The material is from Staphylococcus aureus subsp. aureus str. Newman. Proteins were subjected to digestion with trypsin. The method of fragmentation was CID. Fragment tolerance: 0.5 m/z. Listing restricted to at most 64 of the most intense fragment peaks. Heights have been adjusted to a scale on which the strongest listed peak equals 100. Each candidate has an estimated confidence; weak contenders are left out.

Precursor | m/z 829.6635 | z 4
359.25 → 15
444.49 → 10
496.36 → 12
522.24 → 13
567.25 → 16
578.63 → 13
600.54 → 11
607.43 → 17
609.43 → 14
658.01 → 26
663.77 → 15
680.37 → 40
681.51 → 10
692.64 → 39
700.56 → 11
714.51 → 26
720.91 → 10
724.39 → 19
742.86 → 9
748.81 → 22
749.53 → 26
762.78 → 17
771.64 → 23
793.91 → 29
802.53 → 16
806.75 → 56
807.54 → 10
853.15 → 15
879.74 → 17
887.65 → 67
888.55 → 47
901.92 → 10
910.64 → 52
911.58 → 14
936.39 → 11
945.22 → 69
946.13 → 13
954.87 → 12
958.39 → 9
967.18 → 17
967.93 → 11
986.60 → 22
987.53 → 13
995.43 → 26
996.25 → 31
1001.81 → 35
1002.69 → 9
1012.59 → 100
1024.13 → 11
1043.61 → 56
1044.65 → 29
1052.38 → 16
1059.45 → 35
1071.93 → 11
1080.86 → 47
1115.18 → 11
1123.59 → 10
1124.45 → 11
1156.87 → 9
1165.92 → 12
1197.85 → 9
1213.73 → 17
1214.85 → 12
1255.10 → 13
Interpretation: (+57.02)-SHGDLIKDFEDINYDLGIGLGVYDIHSPR, 65%; SH(+57.02)GDLIKDFEDINYDLGIGLGVYDIHSPR, 5%
The fragments leave the site open.
Fragment matches, assuming the first: 359.25 = y3, 444.49 = y7^2, 496.36 = y4, 567.25 = b5, 600.54 = b10^2, 607.43 = y11^2 or b15^3, 609.43 = y5, 658.01 = b11^2, 680.37 = b6, 681.51 = b6 isotope, 692.64 = y13^2, 714.51 = b12^2, 724.39 = y6, 806.75 = y15^2, 853.15 = b14^2, 887.65 = y7, 888.55 = y7 isotope, 910.64 = b15^2, 945.22 = y17^2, 967.18 = b16^2, 986.60 = y8, 987.53 = y8 isotope, 1001.81 = y18^2, 1012.59 = y27^3, 1043.61 = y9, 1044.65 = y9 isotope, 1059.45 = y19^2, 1080.86 = b19^2, 1123.59 = y20^2, 1165.92 = b21^2, 1213.73 = y11, 1214.85 = y11 isotope